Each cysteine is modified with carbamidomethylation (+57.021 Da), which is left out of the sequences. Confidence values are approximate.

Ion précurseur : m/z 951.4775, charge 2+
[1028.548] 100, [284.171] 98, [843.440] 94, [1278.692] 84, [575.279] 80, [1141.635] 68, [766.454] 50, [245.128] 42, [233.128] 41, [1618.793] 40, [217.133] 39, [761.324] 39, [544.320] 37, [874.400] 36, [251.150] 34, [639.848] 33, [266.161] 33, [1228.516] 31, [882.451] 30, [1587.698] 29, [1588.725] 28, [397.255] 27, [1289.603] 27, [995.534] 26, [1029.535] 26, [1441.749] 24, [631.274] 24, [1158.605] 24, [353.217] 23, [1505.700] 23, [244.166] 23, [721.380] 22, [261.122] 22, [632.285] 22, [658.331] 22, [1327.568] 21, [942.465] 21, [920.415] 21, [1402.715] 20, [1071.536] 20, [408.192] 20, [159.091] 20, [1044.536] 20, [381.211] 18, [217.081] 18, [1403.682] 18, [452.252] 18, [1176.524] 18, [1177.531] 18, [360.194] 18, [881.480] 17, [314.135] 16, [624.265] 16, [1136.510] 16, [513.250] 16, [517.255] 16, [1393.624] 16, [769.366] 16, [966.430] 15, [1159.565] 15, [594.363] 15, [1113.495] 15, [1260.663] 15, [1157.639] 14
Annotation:
ion	m/z
y2 +HK	284.171
y3 +L	397.255
y7	766.454
y8 +D	881.480
y9 +F	1028.548
y10 +L	1141.635
y11 +H	1278.692
y11^2	639.848
y12 +Y	1441.749
y12^2	721.380
y14^2 +PF	843.440
b2 +SE	217.081
b3 +P	314.135
b5 +FY	624.265
b6 +H	761.324
b7 +L	874.400
b9 +FD	1136.510
b13	1505.700
b14 +L	1618.793
y2-H2O	266.161
parent-H2O^2	942.465
int. PF-CO	217.133
int. PF	245.128
int. HL	251.150
int. PFY	408.192
int. PFYHL	658.331
Plausible peptides:
1. SEPFYHLFDGQALLHK: firm
Modified residues: none
Mass error: -3.5 ppm
Share of listed intensity explained: 54%
Bond coverage: 10 of 15
Protein: Retinoid isomerohydrolase (RPE65, Q16518)
Location: 54-69
Species: Homo sapiens
Specificity: one end was not made by the enzyme
Order not fixed by the main ion series: S1-E2, G10-L13, H15-K16

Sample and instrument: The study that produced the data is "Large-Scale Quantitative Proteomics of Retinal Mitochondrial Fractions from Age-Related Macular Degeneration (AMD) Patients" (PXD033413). The specimen is from Homo sapiens. Conditions of this sample: material: retinal pigment epithelium, organelle-enriched fraction; clinical group: early AMD (Minnesota Grading System stage 2). Digested with trypsin. Spectrometer: Orbitrap Fusion Lumos.